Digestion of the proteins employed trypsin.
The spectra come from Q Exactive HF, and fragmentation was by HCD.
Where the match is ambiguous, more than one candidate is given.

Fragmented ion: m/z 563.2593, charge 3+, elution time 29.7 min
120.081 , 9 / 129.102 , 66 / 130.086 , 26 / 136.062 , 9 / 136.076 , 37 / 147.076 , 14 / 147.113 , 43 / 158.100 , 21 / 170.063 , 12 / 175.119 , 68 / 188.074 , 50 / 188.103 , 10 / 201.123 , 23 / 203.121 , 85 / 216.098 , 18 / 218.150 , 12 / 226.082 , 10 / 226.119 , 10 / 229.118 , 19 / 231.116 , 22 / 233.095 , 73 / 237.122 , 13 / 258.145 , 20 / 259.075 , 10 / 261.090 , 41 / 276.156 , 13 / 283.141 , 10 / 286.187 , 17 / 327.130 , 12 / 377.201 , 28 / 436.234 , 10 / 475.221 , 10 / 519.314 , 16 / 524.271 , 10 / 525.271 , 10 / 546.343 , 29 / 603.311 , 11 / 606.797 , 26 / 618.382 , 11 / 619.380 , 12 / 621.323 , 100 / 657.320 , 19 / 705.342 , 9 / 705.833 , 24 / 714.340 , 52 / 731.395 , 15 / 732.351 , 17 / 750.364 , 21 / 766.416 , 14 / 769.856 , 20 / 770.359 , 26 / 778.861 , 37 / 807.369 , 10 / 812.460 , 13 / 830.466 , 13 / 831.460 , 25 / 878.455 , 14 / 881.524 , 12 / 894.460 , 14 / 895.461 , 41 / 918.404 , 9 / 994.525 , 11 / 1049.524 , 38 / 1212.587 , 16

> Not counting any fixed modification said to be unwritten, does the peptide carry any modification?
None.

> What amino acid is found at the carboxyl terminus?
Lysine [K].

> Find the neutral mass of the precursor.
1686.756 Da, which is the difference m/z − 1.00728 multiplied by 3.

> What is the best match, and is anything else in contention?
MENTYGNKEPFTEK, probability 99%

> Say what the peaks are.
imm. F at 120.081 | y1-H2O+ at 129.102 | y1-NH3+ at 130.086 | imm. Y at 136.076 | y1+ at 147.113 | NT-CO internal at 188.103 | NT internal at 216.098 | a2+ at 233.095 | y2-H2O+ at 258.145 | b2+ at 261.090 | y2+ at 276.156 | y3+ at 377.201 | EPFT internal at 475.221 | y4+ at 524.271 | y9++ at 525.271 | y5-H2O+ at 603.311 | y10++ at 606.797 | y5+ at 621.323 | y11++ at 657.320 | y12-H2O++ at 705.342 | y12-NH3++ at 705.833 | y12++ at 714.340 | y6-H2O+ at 732.351 | y6+ at 750.364 | y13-H2O++ at 769.856 | y13-NH3++ at 770.359 | y13++ at 778.861 | y7+ at 878.455 | y9+ at 1049.524 | y10+ at 1212.587

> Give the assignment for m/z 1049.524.
It is y9+ at m/z 1049.524: the last 9 residues (GNKEPFTEK), charge 1+.